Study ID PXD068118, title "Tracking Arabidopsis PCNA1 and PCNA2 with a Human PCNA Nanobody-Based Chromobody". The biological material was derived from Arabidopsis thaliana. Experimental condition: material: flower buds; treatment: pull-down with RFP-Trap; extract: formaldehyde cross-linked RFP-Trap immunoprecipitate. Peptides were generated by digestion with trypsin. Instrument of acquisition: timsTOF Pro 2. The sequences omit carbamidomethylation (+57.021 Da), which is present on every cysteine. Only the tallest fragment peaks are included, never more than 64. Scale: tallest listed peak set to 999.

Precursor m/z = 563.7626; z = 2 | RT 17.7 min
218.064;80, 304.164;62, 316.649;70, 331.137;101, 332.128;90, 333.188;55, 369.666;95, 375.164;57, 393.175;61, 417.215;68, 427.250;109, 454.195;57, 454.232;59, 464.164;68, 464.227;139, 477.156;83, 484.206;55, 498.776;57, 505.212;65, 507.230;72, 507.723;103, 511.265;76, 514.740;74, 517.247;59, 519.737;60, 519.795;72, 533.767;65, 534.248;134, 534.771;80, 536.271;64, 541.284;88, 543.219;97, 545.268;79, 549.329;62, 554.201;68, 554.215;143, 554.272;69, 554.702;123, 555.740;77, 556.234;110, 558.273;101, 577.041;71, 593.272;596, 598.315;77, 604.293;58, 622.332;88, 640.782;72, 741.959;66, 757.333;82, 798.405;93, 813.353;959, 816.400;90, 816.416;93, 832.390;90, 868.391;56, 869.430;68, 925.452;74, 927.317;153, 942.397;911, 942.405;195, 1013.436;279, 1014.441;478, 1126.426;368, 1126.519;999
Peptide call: IAEGYEMASR
Confidence: 0.99
Modifications: none
Formula: C47H75N13O17S
Calculated mass: 1125.5125 Da
Explained intensity: 46%
Bonds covered: 6 of 9
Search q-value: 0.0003
Precursor neutral mass: 1125.511 Da
Residues the ladder does not order: G4-Y5, A8-R10
Annotated peaks: 332.128 [internal EMA] | 333.188 [y3] | 369.666 [y6-H2O++] | 464.227 [y4] | 534.248 [b5] | 593.272 [y5] | 813.353 [y7] | 942.397 [y8] | 1013.436 [y9] | 1126.519 [p]